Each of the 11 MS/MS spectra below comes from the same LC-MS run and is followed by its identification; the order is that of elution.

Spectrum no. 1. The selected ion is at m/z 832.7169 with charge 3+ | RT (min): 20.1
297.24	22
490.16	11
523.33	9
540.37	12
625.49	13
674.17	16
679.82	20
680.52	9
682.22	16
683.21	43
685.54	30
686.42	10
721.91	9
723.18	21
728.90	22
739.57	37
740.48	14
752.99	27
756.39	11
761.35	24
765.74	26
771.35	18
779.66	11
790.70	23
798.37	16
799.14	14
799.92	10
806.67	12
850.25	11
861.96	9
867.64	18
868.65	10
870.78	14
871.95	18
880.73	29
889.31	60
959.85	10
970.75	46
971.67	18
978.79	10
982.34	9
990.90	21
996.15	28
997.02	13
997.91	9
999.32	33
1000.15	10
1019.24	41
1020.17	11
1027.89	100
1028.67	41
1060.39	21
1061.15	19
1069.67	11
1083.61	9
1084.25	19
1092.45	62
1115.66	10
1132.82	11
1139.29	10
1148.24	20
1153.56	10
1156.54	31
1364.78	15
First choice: QGQEGGYQQRPSGQQQGGHQQGR - very high
Formula: C99H154N40O37 | Measured neutral mass: 2495.129 Da
Annotation:
297.24	22	n/a
490.16	11	n/a
523.33	9	n/a
540.37	12	n/a
625.49	13	y5 or y12-H2O++
674.17	16	n/a
679.82	20	n/a
680.52	9	n/a
682.22	16	y6
683.21	43	y13++
685.54	30	y19+++
686.42	10	n/a
721.91	9	n/a
723.18	21	n/a
728.90	22	n/a
739.57	37	y7
740.48	14	y7 13C
752.99	27	n/a
756.39	11	n/a
761.35	24	y14++
765.74	26	n/a
771.35	18	y21+++
779.66	11	n/a
790.70	23	n/a
798.37	16	n/a
799.14	14	n/a
799.92	10	n/a
806.67	12	n/a
850.25	11	n/a
861.96	9	n/a
867.64	18	y8
868.65	10	y8 13C
870.78	14	n/a
871.95	18	n/a
880.73	29	n/a
889.31	60	y16++
959.85	10	n/a
970.75	46	y17++
971.67	18	n/a
978.79	10	n/a
982.34	9	n/a
990.90	21	n/a
996.15	28	b19-H2O++
997.02	13	n/a
997.91	9	n/a
999.32	33	y18++
1000.15	10	n/a
1019.24	41	n/a
1020.17	11	n/a
1027.89	100	y19++
1028.67	41	n/a
1060.39	21	n/a
1061.15	19	n/a
1069.67	11	n/a
1083.61	9	n/a
1084.25	19	n/a
1092.45	62	y20++
1115.66	10	n/a
1132.82	11	n/a
1139.29	10	n/a
1148.24	20	n/a
1153.56	10	n/a
1156.54	31	n/a
1364.78	15	y13

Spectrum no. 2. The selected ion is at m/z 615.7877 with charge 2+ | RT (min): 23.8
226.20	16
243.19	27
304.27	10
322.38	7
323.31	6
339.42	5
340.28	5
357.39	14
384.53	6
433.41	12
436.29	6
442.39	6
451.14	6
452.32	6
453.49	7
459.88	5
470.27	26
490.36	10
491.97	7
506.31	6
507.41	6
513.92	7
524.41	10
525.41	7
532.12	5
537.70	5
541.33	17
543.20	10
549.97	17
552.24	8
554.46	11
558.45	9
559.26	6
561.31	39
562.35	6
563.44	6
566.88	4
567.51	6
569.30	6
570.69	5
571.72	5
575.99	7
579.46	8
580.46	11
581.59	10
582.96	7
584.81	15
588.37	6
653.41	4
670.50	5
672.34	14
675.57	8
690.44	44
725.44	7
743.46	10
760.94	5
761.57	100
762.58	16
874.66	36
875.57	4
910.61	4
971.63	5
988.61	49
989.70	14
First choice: NQNLAEQEER - very high
Formula: C48H79N17O21 | Measured neutral mass: 1229.561 Da
Annotation:
226.20	16	b2-NH3
243.19	27	b2
304.27	10	y2
322.38	7	n/a
323.31	6	n/a
339.42	5	b3-H2O
340.28	5	n/a
357.39	14	b3
384.53	6	n/a
433.41	12	y3
436.29	6	n/a
442.39	6	a4
451.14	6	n/a
452.32	6	n/a
453.49	7	n/a
459.88	5	n/a
470.27	26	b4
490.36	10	n/a
491.97	7	n/a
506.31	6	n/a
507.41	6	n/a
513.92	7	n/a
524.41	10	b5-NH3
525.41	7	n/a
532.12	5	n/a
537.70	5	n/a
541.33	17	b5
543.20	10	n/a
549.97	17	y9-H2O++
552.24	8	n/a
554.46	11	n/a
558.45	9	n/a
559.26	6	n/a
561.31	39	y4
562.35	6	y4 13C
563.44	6	n/a
566.88	4	n/a
567.51	6	n/a
569.30	6	n/a
570.69	5	n/a
571.72	5	n/a
575.99	7	n/a
579.46	8	n/a
580.46	11	n/a
581.59	10	n/a
582.96	7	n/a
584.81	15	n/a
588.37	6	n/a
653.41	4	b6-NH3
670.50	5	b6
672.34	14	y5-H2O
675.57	8	n/a
690.44	44	y5
725.44	7	n/a
743.46	10	y6-H2O
760.94	5	n/a
761.57	100	y6
762.58	16	y6 13C
874.66	36	y7
875.57	4	y7 13C
910.61	4	b8-NH3
971.63	5	y8-NH3
988.61	49	y8
989.70	14	y8 13C

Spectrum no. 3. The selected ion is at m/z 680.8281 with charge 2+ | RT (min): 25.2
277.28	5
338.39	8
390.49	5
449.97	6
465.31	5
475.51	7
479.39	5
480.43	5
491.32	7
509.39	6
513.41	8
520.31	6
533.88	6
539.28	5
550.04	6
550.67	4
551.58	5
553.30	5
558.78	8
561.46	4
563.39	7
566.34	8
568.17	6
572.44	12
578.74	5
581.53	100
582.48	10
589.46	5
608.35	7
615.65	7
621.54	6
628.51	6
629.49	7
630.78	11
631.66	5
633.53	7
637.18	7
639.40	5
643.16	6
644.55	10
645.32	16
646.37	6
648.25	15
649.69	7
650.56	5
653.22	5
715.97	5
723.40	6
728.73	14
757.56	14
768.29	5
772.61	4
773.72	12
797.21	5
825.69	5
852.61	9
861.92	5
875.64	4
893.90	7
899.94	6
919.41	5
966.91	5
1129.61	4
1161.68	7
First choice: AQPVIEC[Carbamidomethyl]HGHGR - very high
Formula: C56H89N21O17S | Measured neutral mass: 1359.642 Da
Annotation:
277.28	5	n/a
338.39	8	n/a
390.49	5	n/a
449.97	6	n/a
465.31	5	n/a
475.51	7	n/a
479.39	5	n/a
480.43	5	n/a
491.32	7	b5-H2O
509.39	6	b5
513.41	8	n/a
520.31	6	n/a
533.88	6	n/a
539.28	5	n/a
550.04	6	n/a
550.67	4	n/a
551.58	5	n/a
553.30	5	n/a
558.78	8	n/a
561.46	4	n/a
563.39	7	y5
566.34	8	n/a
568.17	6	n/a
572.44	12	y10-H2O++
578.74	5	n/a
581.53	100	y10++
582.48	10	n/a
589.46	5	n/a
608.35	7	n/a
615.65	7	n/a
621.54	6	n/a
628.51	6	n/a
629.49	7	n/a
630.78	11	n/a
631.66	5	n/a
633.53	7	n/a
637.18	7	n/a
639.40	5	n/a
643.16	6	n/a
644.55	10	n/a
645.32	16	y11++
646.37	6	n/a
648.25	15	n/a
649.69	7	n/a
650.56	5	n/a
653.22	5	n/a
715.97	5	n/a
723.40	6	y6
728.73	14	n/a
757.56	14	n/a
768.29	5	n/a
772.61	4	n/a
773.72	12	n/a
797.21	5	n/a
825.69	5	n/a
852.61	9	y7
861.92	5	n/a
875.64	4	n/a
893.90	7	n/a
899.94	6	n/a
919.41	5	n/a
966.91	5	n/a
1129.61	4	b10
1161.68	7	y10

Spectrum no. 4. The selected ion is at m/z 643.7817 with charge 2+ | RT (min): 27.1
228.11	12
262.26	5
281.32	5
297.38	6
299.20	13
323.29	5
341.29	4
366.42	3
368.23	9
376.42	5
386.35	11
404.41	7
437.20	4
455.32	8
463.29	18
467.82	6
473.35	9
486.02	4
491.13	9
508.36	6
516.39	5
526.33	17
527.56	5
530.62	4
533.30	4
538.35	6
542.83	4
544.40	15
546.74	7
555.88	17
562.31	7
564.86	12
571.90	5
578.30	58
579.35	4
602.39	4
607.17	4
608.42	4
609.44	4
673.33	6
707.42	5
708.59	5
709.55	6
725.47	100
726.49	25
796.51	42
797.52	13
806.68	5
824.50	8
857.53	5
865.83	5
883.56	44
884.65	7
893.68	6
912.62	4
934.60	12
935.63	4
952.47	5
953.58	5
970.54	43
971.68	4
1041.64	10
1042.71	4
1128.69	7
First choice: SASASSAFDSNSR - very high
Formula: C50H79N17O23 | Measured neutral mass: 1285.549 Da
Annotation:
228.11	12	b3-H2O
262.26	5	y2
281.32	5	n/a
297.38	6	n/a
299.20	13	b4-H2O
323.29	5	n/a
341.29	4	n/a
366.42	3	n/a
368.23	9	n/a
376.42	5	y3
386.35	11	b5-H2O
404.41	7	b5
437.20	4	n/a
455.32	8	n/a
463.29	18	y4
467.82	6	n/a
473.35	9	b6-H2O
486.02	4	n/a
491.13	9	n/a
508.36	6	n/a
516.39	5	n/a
526.33	17	n/a
527.56	5	n/a
530.62	4	n/a
533.30	4	n/a
538.35	6	n/a
542.83	4	n/a
544.40	15	b7-H2O
546.74	7	n/a
555.88	17	y11-H2O++
562.31	7	b7
564.86	12	y11++
571.90	5	n/a
578.30	58	y5
579.35	4	y5 13C
602.39	4	n/a
607.17	4	n/a
608.42	4	n/a
609.44	4	n/a
673.33	6	n/a
707.42	5	y6-H2O
708.59	5	n/a
709.55	6	b8
725.47	100	y6
726.49	25	y6 13C
796.51	42	y7
797.52	13	y7 13C
806.68	5	n/a
824.50	8	b9
857.53	5	n/a
865.83	5	n/a
883.56	44	y8
884.65	7	y8 13C
893.68	6	n/a
912.62	4	n/a
934.60	12	n/a
935.63	4	n/a
952.47	5	y9-H2O
953.58	5	y9-NH3
970.54	43	y9
971.68	4	y9 13C
1041.64	10	y10
1042.71	4	y10 13C
1128.69	7	y11

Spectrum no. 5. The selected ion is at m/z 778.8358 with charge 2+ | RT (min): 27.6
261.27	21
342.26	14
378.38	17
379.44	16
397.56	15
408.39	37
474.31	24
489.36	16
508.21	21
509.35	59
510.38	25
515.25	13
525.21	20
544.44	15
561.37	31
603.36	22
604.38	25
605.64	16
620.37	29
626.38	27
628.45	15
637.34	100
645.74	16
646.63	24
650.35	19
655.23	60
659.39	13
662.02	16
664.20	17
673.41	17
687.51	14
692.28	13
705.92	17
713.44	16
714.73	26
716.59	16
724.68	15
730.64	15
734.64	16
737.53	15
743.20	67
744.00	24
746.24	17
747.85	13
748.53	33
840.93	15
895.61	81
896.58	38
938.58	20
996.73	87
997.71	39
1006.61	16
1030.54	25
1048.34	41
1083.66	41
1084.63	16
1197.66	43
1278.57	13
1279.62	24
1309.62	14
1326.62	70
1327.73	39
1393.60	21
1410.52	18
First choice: TEENSTEEQTFNK - very high
Formula: C63H97N17O29 | Measured neutral mass: 1555.657 Da
Annotation:
261.27	21	y2
342.26	14	b3-H2O
378.38	17	n/a
379.44	16	n/a
397.56	15	n/a
408.39	37	y3
474.31	24	b4
489.36	16	n/a
508.21	21	n/a
509.35	59	y4
510.38	25	y4 13C
515.25	13	n/a
525.21	20	n/a
544.44	15	n/a
561.37	31	b5
603.36	22	n/a
604.38	25	n/a
605.64	16	n/a
620.37	29	y5-NH3
626.38	27	n/a
628.45	15	n/a
637.34	100	y5
645.74	16	n/a
646.63	24	n/a
650.35	19	n/a
655.23	60	n/a
659.39	13	n/a
662.02	16	n/a
664.20	17	y11++
673.41	17	n/a
687.51	14	n/a
692.28	13	n/a
705.92	17	n/a
713.44	16	n/a
714.73	26	n/a
716.59	16	n/a
724.68	15	n/a
730.64	15	n/a
734.64	16	n/a
737.53	15	n/a
743.20	67	n/a
744.00	24	n/a
746.24	17	n/a
747.85	13	n/a
748.53	33	n/a
840.93	15	n/a
895.61	81	y7
896.58	38	y7 13C
938.58	20	n/a
996.73	87	y8
997.71	39	y8 13C
1006.61	16	n/a
1030.54	25	b9-H2O
1048.34	41	n/a
1083.66	41	y9
1084.63	16	y9 13C
1197.66	43	y10
1278.57	13	b11-H2O
1279.62	24	b11-NH3
1309.62	14	y11-NH3
1326.62	70	y11
1327.73	39	y11 13C
1393.60	21	b12-NH3
1410.52	18	n/a

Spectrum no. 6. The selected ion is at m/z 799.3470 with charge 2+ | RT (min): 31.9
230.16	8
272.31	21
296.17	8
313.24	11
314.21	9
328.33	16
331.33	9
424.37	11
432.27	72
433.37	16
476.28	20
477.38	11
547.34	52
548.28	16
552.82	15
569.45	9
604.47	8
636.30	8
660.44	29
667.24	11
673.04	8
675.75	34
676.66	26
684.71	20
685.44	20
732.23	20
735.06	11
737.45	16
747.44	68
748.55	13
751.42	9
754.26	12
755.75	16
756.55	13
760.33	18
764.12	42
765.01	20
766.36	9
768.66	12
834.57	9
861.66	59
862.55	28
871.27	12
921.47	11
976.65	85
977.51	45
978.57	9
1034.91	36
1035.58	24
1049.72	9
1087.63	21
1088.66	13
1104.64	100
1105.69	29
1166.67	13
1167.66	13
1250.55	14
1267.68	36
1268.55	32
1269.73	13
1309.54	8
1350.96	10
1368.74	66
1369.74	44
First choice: TQTYQDNSLDC[Carbamidomethyl]PR - very high
Formula: C64H100N20O26S | Measured neutral mass: 1596.679 Da
Annotation:
230.16	8	b2
272.31	21	y2
296.17	8	n/a
313.24	11	b3-H2O
314.21	9	n/a
328.33	16	n/a
331.33	9	b3
424.37	11	n/a
432.27	72	y3
433.37	16	y3 13C
476.28	20	b4-H2O
477.38	11	n/a
547.34	52	y4
548.28	16	y4 13C
552.82	15	y9++
569.45	9	n/a
604.47	8	b5-H2O
636.30	8	n/a
660.44	29	y5
667.24	11	n/a
673.04	8	n/a
675.75	34	n/a
676.66	26	n/a
684.71	20	n/a
685.44	20	n/a
732.23	20	n/a
735.06	11	n/a
737.45	16	b6
747.44	68	y6
748.55	13	y6 13C
751.42	9	n/a
754.26	12	n/a
755.75	16	n/a
756.55	13	n/a
760.33	18	n/a
764.12	42	n/a
765.01	20	n/a
766.36	9	n/a
768.66	12	n/a
834.57	9	n/a
861.66	59	y7
862.55	28	y7 13C
871.27	12	n/a
921.47	11	b8-NH3
976.65	85	y8
977.51	45	y8 13C
978.57	9	n/a
1034.91	36	n/a
1035.58	24	n/a
1049.72	9	n/a
1087.63	21	y9-NH3
1088.66	13	y9-NH3 13C
1104.64	100	y9
1105.69	29	y9 13C
1166.67	13	b10
1167.66	13	n/a
1250.55	14	n/a
1267.68	36	y10
1268.55	32	y10 13C
1269.73	13	n/a
1309.54	8	b11-NH3
1350.96	10	n/a
1368.74	66	y11
1369.74	44	y11 13C

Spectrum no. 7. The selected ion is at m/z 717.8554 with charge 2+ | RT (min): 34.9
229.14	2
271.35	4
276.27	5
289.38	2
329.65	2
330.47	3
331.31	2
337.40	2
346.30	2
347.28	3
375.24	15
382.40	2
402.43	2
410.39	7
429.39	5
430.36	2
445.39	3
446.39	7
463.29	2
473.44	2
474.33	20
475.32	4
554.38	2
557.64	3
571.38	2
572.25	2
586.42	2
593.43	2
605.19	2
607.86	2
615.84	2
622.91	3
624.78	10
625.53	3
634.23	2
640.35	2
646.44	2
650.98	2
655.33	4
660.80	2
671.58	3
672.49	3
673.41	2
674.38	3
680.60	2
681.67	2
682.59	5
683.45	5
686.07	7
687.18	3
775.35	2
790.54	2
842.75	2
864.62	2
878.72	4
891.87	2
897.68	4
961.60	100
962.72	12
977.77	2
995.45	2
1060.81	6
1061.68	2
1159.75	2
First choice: GAM[Oxidation]VVPGM[Oxidation]QQLGSK - high
Formula: C59H103N17O20S2 | Measured neutral mass: 1433.696 Da
Annotation:
229.14	2	n/a
271.35	4	n/a
276.27	5	b3
289.38	2	n/a
329.65	2	n/a
330.47	3	n/a
331.31	2	n/a
337.40	2	n/a
346.30	2	n/a
347.28	3	a4
375.24	15	b4
382.40	2	n/a
402.43	2	n/a
410.39	7	n/a
429.39	5	n/a
430.36	2	n/a
445.39	3	n/a
446.39	7	a5
463.29	2	n/a
473.44	2	n/a
474.33	20	b5
475.32	4	b5 13C
554.38	2	n/a
557.64	3	n/a
571.38	2	b6
572.25	2	n/a
586.42	2	n/a
593.43	2	n/a
605.19	2	n/a
607.86	2	n/a
615.84	2	n/a
622.91	3	n/a
624.78	10	n/a
625.53	3	n/a
634.23	2	n/a
640.35	2	n/a
646.44	2	n/a
650.98	2	n/a
655.33	4	n/a
660.80	2	n/a
671.58	3	n/a
672.49	3	n/a
673.41	2	n/a
674.38	3	n/a
680.60	2	n/a
681.67	2	n/a
682.59	5	n/a
683.45	5	n/a
686.07	7	n/a
687.18	3	n/a
775.35	2	b8
790.54	2	n/a
842.75	2	n/a
864.62	2	y8
878.72	4	n/a
891.87	2	n/a
897.68	4	n/a
961.60	100	y9
962.72	12	y9 13C
977.77	2	n/a
995.45	2	n/a
1060.81	6	n/a
1061.68	2	n/a
1159.75	2	y11

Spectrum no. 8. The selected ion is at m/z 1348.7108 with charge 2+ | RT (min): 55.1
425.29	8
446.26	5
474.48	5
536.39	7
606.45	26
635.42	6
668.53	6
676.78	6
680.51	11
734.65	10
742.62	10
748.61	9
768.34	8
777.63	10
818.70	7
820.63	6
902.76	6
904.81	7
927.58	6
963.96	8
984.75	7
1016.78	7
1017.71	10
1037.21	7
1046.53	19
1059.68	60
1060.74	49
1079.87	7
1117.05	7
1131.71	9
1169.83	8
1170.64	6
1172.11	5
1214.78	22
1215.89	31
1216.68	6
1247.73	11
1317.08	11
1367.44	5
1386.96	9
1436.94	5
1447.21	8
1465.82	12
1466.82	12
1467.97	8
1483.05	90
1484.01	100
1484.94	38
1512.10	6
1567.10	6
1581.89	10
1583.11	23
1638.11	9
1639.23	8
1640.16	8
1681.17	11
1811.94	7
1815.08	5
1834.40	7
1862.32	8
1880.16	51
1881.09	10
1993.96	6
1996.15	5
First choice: APAAPVVPDPTVVPPTQPPPVSTNYGK - high
Formula: C124H194N30O37 | Measured neutral mass: 2695.407 Da
Annotation:
425.29	8	n/a
446.26	5	n/a
474.48	5	n/a
536.39	7	n/a
606.45	26	b7
635.42	6	n/a
668.53	6	n/a
676.78	6	n/a
680.51	11	n/a
734.65	10	n/a
742.62	10	n/a
748.61	9	n/a
768.34	8	n/a
777.63	10	n/a
818.70	7	b9
820.63	6	n/a
902.76	6	n/a
904.81	7	n/a
927.58	6	n/a
963.96	8	n/a
984.75	7	n/a
1016.78	7	b11
1017.71	10	n/a
1037.21	7	y20-H2O++
1046.53	19	y20++
1059.68	60	y10
1060.74	49	y10 13C
1079.87	7	n/a
1117.05	7	n/a
1131.71	9	n/a
1169.83	8	n/a
1170.64	6	n/a
1172.11	5	n/a
1214.78	22	b13
1215.89	31	n/a
1216.68	6	n/a
1247.73	11	n/a
1317.08	11	n/a
1367.44	5	n/a
1386.96	9	n/a
1436.94	5	n/a
1447.21	8	n/a
1465.82	12	y14-NH3
1466.82	12	y14-NH3 13C
1467.97	8	n/a
1483.05	90	y14
1484.01	100	y14 13C
1484.94	38	n/a
1512.10	6	n/a
1567.10	6	n/a
1581.89	10	y15
1583.11	23	n/a
1638.11	9	b17
1639.23	8	b17 13C
1640.16	8	n/a
1681.17	11	y16
1811.94	7	n/a
1815.08	5	b19-NH3
1834.40	7	n/a
1862.32	8	n/a
1880.16	51	n/a
1881.09	10	n/a
1993.96	6	n/a
1996.15	5	n/a

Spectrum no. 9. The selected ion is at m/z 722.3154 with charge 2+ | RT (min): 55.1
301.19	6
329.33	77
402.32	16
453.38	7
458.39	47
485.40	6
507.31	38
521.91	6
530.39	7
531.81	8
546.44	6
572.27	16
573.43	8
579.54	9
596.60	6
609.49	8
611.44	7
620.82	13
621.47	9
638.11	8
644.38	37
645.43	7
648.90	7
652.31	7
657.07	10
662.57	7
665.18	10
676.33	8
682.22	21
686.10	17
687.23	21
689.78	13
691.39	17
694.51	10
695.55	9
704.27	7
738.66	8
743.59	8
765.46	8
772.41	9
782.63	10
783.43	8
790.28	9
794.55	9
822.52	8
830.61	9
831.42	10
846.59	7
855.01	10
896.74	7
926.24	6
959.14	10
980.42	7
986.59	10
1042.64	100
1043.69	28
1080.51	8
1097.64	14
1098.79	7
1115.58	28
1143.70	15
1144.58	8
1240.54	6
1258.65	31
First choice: NADTPDWWEPGR - very high
Formula: C64H86N18O21 | Measured neutral mass: 1442.616 Da
Annotation:
301.19	6	b3
329.33	77	y3
402.32	16	b4
453.38	7	n/a
458.39	47	y4
485.40	6	n/a
507.31	38	n/a
521.91	6	y8++
530.39	7	n/a
531.81	8	n/a
546.44	6	n/a
572.27	16	n/a
573.43	8	n/a
579.54	9	n/a
596.60	6	n/a
609.49	8	n/a
611.44	7	n/a
620.82	13	n/a
621.47	9	n/a
638.11	8	n/a
644.38	37	y5
645.43	7	y5 13C
648.90	7	n/a
652.31	7	n/a
657.07	10	n/a
662.57	7	n/a
665.18	10	n/a
676.33	8	n/a
682.22	21	n/a
686.10	17	n/a
687.23	21	n/a
689.78	13	n/a
691.39	17	n/a
694.51	10	n/a
695.55	9	n/a
704.27	7	n/a
738.66	8	n/a
743.59	8	n/a
765.46	8	n/a
772.41	9	n/a
782.63	10	n/a
783.43	8	n/a
790.28	9	n/a
794.55	9	n/a
822.52	8	n/a
830.61	9	y6
831.42	10	n/a
846.59	7	n/a
855.01	10	n/a
896.74	7	n/a
926.24	6	n/a
959.14	10	n/a
980.42	7	n/a
986.59	10	b8
1042.64	100	y8
1043.69	28	y8 13C
1080.51	8	n/a
1097.64	14	b9-H2O
1098.79	7	b9-H2O 13C
1115.58	28	b9
1143.70	15	y9
1144.58	8	y9 13C
1240.54	6	n/a
1258.65	31	y10

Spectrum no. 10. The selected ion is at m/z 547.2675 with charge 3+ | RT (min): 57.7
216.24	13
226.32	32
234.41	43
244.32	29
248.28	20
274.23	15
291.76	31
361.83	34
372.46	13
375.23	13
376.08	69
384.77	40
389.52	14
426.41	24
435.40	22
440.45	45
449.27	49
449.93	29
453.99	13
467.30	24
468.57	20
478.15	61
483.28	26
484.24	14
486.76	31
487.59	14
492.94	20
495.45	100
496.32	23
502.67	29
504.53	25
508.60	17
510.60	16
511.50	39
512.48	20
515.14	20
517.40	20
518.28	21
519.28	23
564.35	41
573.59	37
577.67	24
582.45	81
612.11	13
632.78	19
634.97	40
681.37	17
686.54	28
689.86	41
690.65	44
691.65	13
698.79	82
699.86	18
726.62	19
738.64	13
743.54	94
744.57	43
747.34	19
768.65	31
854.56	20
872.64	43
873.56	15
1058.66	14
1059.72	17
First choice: RGGSHSWEGEANKPK - very high
Formula: C69H106N24O23 | Measured neutral mass: 1638.781 Da
Annotation:
216.24	13	n/a
226.32	32	y2-H2O
234.41	43	n/a
244.32	29	y2
248.28	20	b5++
274.23	15	n/a
291.76	31	b6++ or y8+++
361.83	34	n/a
372.46	13	y3
375.23	13	n/a
376.08	69	n/a
384.77	40	b7++
389.52	14	n/a
426.41	24	n/a
435.40	22	n/a
440.45	45	n/a
449.27	49	b8++
449.93	29	n/a
453.99	13	n/a
467.30	24	n/a
468.57	20	n/a
478.15	61	b9++
483.28	26	n/a
484.24	14	n/a
486.76	31	n/a
487.59	14	n/a
492.94	20	n/a
495.45	100	b5
496.32	23	b5 13C
502.67	29	n/a
504.53	25	n/a
508.60	17	n/a
510.60	16	n/a
511.50	39	n/a
512.48	20	n/a
515.14	20	n/a
517.40	20	n/a
518.28	21	n/a
519.28	23	n/a
564.35	41	n/a
573.59	37	y10++
577.67	24	n/a
582.45	81	b6
612.11	13	n/a
632.78	19	n/a
634.97	40	b12++
681.37	17	n/a
686.54	28	y6
689.86	41	n/a
690.65	44	n/a
691.65	13	n/a
698.79	82	n/a
699.86	18	n/a
726.62	19	n/a
738.64	13	b14-H2O++
743.54	94	y7
744.57	43	y7 13C
747.34	19	n/a
768.65	31	b7
854.56	20	y8-H2O
872.64	43	y8
873.56	15	y8 13C
1058.66	14	y9
1059.72	17	n/a

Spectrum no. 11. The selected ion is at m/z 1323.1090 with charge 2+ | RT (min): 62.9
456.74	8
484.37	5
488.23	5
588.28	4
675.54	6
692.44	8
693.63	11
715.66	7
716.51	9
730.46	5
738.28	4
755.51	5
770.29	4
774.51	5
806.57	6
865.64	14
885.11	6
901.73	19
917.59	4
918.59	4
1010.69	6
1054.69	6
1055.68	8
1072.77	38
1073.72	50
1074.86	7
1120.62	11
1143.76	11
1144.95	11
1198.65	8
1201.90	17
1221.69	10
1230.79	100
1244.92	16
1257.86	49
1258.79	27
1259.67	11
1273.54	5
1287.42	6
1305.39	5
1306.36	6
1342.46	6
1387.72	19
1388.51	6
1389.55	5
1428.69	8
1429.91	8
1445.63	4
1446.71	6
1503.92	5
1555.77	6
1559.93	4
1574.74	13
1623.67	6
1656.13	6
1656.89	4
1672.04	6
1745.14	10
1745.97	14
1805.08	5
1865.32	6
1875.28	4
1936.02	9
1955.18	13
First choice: GEPGLDGFQGEEGDGGAPGLIGFQGQR - high
Formula: C113H169N33O41 | Measured neutral mass: 2644.203 Da
Annotation:
456.74	8	n/a
484.37	5	n/a
488.23	5	n/a
588.28	4	n/a
675.54	6	y6-NH3
692.44	8	y6
693.63	11	n/a
715.66	7	y15++
716.51	9	n/a
730.46	5	n/a
738.28	4	n/a
755.51	5	b8-H2O
770.29	4	n/a
774.51	5	n/a
806.57	6	n/a
865.64	14	n/a
885.11	6	n/a
901.73	19	y8-NH3 or b9
917.59	4	n/a
918.59	4	n/a
1010.69	6	y20++
1054.69	6	y10-H2O
1055.68	8	y10-NH3
1072.77	38	y10
1073.72	50	n/a
1074.86	7	n/a
1120.62	11	n/a
1143.76	11	y11
1144.95	11	n/a
1198.65	8	b12-H2O
1201.90	17	n/a
1221.69	10	n/a
1230.79	100	n/a
1244.92	16	n/a
1257.86	49	y13
1258.79	27	y13 13C
1259.67	11	n/a
1273.54	5	n/a
1287.42	6	n/a
1305.39	5	n/a
1306.36	6	n/a
1342.46	6	n/a
1387.72	19	n/a
1388.51	6	n/a
1389.55	5	n/a
1428.69	8	b15-NH3
1429.91	8	n/a
1445.63	4	b15
1446.71	6	n/a
1503.92	5	n/a
1555.77	6	b17-H2O
1559.93	4	n/a
1574.74	13	n/a
1623.67	6	n/a
1656.13	6	n/a
1656.89	4	n/a
1672.04	6	n/a
1745.14	10	y18
1745.97	14	n/a
1805.08	5	n/a
1865.32	6	n/a
1875.28	4	n/a
1936.02	9	b21-H2O
1955.18	13	n/a

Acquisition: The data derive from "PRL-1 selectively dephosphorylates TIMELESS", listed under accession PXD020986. The material is from Drosophila melanogaster. Sample details: strain: S2; material: cells, immunoprecipitated gel band. Digested with trypsin. The instrument was LTQ Orbitrap Elite, and the fragmentation method was CID. Fragment m/z values are accurate only to about 0.5.